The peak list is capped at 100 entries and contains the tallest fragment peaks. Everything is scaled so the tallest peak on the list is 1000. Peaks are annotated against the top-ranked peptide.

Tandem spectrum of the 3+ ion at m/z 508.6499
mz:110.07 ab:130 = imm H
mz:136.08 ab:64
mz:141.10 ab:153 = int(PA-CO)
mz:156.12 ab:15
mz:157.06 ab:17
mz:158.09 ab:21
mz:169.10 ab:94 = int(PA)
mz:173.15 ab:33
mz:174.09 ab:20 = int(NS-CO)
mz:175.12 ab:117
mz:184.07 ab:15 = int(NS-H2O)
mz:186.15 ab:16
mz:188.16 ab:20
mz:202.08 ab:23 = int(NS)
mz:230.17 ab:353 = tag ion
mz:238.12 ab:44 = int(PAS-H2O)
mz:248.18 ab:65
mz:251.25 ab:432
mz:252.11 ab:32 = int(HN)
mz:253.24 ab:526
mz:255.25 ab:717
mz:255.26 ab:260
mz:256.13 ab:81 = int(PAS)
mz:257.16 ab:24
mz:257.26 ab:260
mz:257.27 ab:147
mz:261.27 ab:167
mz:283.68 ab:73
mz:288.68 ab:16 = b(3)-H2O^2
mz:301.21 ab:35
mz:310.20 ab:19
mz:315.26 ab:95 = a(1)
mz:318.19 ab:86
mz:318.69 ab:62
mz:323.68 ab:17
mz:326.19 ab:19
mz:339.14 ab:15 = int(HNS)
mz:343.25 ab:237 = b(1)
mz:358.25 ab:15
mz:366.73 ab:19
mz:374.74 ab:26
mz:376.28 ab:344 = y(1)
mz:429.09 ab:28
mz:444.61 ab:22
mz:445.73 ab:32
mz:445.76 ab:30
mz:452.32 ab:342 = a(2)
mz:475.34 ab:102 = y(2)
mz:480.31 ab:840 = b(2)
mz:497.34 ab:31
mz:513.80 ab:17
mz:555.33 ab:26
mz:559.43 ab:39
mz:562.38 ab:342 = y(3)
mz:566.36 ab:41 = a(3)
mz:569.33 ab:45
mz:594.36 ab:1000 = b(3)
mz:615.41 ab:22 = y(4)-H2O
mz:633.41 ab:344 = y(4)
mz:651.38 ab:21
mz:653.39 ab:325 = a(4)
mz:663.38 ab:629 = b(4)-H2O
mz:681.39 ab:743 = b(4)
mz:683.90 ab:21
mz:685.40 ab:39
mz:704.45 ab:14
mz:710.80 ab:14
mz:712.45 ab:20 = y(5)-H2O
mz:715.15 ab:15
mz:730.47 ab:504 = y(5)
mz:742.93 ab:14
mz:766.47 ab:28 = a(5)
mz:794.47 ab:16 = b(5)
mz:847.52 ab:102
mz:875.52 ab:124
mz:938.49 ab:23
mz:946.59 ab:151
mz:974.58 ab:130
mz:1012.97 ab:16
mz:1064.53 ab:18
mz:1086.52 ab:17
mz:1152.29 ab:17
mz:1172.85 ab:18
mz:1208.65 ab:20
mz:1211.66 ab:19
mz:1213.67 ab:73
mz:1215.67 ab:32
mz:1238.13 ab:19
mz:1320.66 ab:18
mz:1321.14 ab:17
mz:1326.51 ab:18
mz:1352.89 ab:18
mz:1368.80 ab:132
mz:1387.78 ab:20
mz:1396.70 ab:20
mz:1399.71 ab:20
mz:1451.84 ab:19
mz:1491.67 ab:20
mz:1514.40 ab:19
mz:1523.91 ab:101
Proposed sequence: [TMT6plex]-LHNSIPASVK[TMT6plex] (99%)
Molecular formula: C63[13C]8H120N16[15N]2O18; Error: +2.7 ppm; Matched intensity: 59%; Protein's organism: Cyprinodon variegatus; Measured neutral mass: 1522.928 Da

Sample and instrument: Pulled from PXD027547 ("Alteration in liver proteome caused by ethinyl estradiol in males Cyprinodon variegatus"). Sample origin: Cyprinodon variegatus. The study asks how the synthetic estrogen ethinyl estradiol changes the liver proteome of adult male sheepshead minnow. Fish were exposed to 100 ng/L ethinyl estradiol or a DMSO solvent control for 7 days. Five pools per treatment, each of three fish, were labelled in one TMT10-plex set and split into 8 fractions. The sample: run type: fraction series; material: liver; sex: male; TMT mix: 5 ethinyl estradiol 100 ng/L pools and 5 solvent control (DMSO) pools; time: 7 days exposure. Protein digestion was performed with trypsin. The spectra were recorded on LTQ Orbitrap Elite.